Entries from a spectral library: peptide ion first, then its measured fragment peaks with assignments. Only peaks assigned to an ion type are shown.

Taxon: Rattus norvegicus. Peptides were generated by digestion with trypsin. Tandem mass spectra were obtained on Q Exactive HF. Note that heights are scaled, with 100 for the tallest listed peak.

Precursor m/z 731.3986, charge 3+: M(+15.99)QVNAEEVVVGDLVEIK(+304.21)
[171.149:5] internal VV-CO;
[185.165:4] internal LV-CO;
[199.144:5] internal VV;
[201.123:7] internal EV-CO;
[212.103:2] b(2)-CH4SO;
[213.160:3] internal LV;
[229.118:9] internal EV;
[272.124:17] internal VGD;
[276.102:7] b(2);
[286.140:6] internal GDL;
[305.215:9] tag ion;
[311.172:2] b(3)-CH4SO;
[371.192:8] internal VVGD;
[375.169:10] b(3);
[385.208:6] internal VGDL;
[444.172:3] internal NAEE;
[451.320:100] y(1);
[489.213:5] b(4);
[560.250:9] b(5);
[564.404:60] y(2);
[675.437:13] y(3)-H2O;
[689.293:11] b(6);
[693.447:70] y(3);
[792.515:35] y(4);
[800.325:4] b(7)-H2O;
[801.309:5] b(7)-NH3;
[818.335:51] b(7);
[853.407:4] b(8)-CH4SO;
[889.408:5] a(8);
[899.393:5] b(8)-H2O;
[900.378:11] b(8)-NH3;
[905.599:4] y(5);
[917.403:71] b(8);
[952.475:4] b(9)-CH4SO;
[998.461:5] b(9)-H2O;
[999.449:6] b(9)-NH3;
[1016.473:48] b(9);
[1077.649:9] y(7);
[1115.541:12] b(10);
[1176.719:3] y(8);
[1287.589:8] b(12)
Estimated confidence: firm, 99%